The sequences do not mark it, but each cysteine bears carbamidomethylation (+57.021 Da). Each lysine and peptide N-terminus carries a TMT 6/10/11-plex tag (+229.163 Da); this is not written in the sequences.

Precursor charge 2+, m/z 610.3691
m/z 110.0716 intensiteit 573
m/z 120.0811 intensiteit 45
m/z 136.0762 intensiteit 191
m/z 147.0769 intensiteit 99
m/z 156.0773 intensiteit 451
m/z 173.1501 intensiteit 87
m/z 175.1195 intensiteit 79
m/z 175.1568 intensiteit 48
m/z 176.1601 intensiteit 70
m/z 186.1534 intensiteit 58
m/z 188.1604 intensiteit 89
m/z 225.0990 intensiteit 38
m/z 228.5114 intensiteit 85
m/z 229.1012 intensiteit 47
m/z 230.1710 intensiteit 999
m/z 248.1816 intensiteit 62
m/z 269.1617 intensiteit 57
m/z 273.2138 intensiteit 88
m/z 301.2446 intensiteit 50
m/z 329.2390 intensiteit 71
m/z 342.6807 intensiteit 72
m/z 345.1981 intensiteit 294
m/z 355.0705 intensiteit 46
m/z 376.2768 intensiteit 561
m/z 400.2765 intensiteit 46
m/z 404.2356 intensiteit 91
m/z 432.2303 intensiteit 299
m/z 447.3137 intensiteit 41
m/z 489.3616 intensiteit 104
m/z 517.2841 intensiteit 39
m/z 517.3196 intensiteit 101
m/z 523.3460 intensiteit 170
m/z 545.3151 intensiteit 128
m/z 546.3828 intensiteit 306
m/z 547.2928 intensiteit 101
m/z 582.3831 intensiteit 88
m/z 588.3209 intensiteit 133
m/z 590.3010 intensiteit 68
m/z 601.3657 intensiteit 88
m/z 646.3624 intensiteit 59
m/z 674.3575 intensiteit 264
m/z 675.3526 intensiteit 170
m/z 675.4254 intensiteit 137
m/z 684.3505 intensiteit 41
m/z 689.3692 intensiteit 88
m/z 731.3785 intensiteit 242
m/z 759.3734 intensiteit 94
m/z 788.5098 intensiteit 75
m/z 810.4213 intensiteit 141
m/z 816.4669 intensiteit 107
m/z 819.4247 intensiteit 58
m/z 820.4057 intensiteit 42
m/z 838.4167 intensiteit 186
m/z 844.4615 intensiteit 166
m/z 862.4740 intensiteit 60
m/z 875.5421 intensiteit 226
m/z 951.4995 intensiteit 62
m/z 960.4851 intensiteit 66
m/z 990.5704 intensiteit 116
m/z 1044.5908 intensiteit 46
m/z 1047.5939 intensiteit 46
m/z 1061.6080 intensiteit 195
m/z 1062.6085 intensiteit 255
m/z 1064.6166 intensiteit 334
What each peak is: y1 376.2768; y2 489.3616; y3 546.3828; y4 675.4254; y5 788.5098; y6 875.5421; b1 345.1981; b2 432.2303; b3 545.3151; b4 674.3575; b5 731.3785; b6 844.4615; a2 404.2356; a3 517.3196; a4 646.3624; a6 816.4669; precursor-H2O(2+) 601.3657; cleaved tag 230.1710
Ranked matches:
#1 DSLEGLK (99%)
Calculated mass: 1218.7225 Da
Precursor error: +0.9 ppm
Cleavages seen: 6 of 6
Measured neutral mass: 1218.724 Da
Order taken from the database: none

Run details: Material from Saccharomyces cerevisiae was analysed. The study asks which nuclear proteins change in abundance in the earliest stages of replicative aging in budding yeast. Nuclei from young daughter cells (about 0-2 generations) and moderately aged mother cells (about 6-7 generations) from mini-chemostat aging devices were compared by TMT proteomics, with 5 biological replicates per group multiplexed together. The sample: strain: BY4743 (diploid); material: isolated nuclei. The protein sample was treated with trypsin for digestion. The measurements were made on Q Exactive.